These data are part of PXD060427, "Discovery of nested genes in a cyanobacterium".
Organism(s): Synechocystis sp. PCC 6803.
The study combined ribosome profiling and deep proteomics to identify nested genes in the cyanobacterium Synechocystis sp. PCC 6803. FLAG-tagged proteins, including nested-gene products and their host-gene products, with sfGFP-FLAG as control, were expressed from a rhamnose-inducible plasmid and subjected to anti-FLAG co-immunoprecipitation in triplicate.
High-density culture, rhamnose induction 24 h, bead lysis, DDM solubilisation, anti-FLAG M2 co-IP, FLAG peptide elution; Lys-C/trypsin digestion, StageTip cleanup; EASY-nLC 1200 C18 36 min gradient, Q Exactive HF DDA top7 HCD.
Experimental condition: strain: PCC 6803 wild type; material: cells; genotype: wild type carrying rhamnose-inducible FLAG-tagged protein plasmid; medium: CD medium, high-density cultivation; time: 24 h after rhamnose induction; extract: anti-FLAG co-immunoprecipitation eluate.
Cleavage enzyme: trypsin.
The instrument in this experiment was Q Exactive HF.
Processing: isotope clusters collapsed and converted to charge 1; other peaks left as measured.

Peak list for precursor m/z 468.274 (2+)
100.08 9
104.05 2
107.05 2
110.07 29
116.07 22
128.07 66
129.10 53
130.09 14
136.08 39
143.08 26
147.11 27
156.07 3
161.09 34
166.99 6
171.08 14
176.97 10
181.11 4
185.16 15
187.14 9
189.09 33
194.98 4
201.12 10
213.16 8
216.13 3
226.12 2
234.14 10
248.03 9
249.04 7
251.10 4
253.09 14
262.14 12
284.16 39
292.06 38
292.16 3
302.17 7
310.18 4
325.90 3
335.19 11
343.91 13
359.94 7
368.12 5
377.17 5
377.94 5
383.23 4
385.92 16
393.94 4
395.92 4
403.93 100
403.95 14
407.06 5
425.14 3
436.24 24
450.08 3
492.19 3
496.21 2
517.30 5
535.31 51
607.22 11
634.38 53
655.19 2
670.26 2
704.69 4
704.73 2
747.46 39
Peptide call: STLVVTTSK
P(correct): 0.99
Not ruled out: none in contention
Modified residues: none
Theoretical neutral mass: 934.5335 Da
Matched intensity: 42%
Backbone bonds with an ion: 7 of 8
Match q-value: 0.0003
Source protein: Glucose-6-phosphate isomerase (pgi, P52983)
Location: 171-179
Organism: Synechocystis sp.
Measured neutral mass: 934.533 Da
Ion assignments:
100.08 9 ?
104.05 2 ?
107.05 2 ?
110.07 29 ?
116.07 22 ?
128.07 66 ?
129.10 53 y1-H2O
130.09 14 y1-NH3
136.08 39 ?
143.08 26 ?
147.11 27 y1
156.07 3 ?
161.09 34 a2
166.99 6 ?
171.08 14 b2-H2O
176.97 10 ?
181.11 4 ?
185.16 15 ?
187.14 9 ?
189.09 33 b2
194.98 4 ?
201.12 10 ?
213.16 8 ?
216.13 3 y2-H2O
226.12 2 ?
234.14 10 y2
248.03 9 ?
249.04 7 ?
251.10 4 ?
253.09 14 ?
262.14 12 ?
284.16 39 b3-H2O
292.06 38 ?
292.16 3 ?
302.17 7 b3
310.18 4 ?
325.90 3 ?
335.19 11 y3
343.91 13 ?
359.94 7 ?
368.12 5 ?
377.17 5 ?
377.94 5 ?
383.23 4 b4-H2O
385.92 16 ?
393.94 4 ?
395.92 4 ?
403.93 100 ?
403.95 14 ?
407.06 5 ?
425.14 3 ?
436.24 24 y4
450.08 3 ?
492.19 3 ?
496.21 2 ?
517.30 5 y5-H2O
535.31 51 y5
607.22 11 ?
634.38 53 y6
655.19 2 ?
670.26 2 ?
704.69 4 ?
704.73 2 ?
747.46 39 y7